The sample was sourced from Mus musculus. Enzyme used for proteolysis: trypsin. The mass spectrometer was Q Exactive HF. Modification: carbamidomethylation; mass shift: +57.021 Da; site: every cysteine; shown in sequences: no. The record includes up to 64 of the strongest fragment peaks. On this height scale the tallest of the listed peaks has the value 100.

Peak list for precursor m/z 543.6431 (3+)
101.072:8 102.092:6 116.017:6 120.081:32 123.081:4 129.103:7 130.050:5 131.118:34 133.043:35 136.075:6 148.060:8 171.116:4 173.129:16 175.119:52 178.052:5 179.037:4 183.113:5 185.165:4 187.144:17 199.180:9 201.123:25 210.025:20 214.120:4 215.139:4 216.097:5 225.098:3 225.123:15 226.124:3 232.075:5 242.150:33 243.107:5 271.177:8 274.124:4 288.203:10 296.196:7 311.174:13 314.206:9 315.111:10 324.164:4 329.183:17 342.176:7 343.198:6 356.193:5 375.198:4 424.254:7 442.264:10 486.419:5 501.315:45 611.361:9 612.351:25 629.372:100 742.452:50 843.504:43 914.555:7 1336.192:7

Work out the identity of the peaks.
101.07: Imm-Q
133.04: Imm-C(cam)
173.13: int SL-CO
175.12: y1
183.11: int SL-H2O
187.14: int TL-CO
201.12: int SL
214.12: int NV
215.14: int TL
216.10: int QS
225.12: b2-NH3
226.12: b2-NH3 iso1
232.08: int CA
242.15: b2
243.11: int QN
271.18: y2-NH3
274.12: int LC
288.20: y2
296.20: int SLL-H2O
311.17: b3-H2O
314.21: int SLL
329.18: b3
342.18: int QNV
343.20: int TLQ
356.19: int LQN
424.25: b4-H2O
442.26: b4
501.32: y4
612.35: y5-NH3
629.37: y5
742.45: y6
843.50: y7

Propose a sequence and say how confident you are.
LQSLLCATLQNVLR
Confidence: 99%

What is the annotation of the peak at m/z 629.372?
m/z 629.372 is identified as y5, representing the last 5 residues (QNVLR), charge 1+.

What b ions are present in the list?
b2, b3 and b4.

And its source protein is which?
Importin subunit beta-1 (Kpnb1, P70168), residues 580 to 593.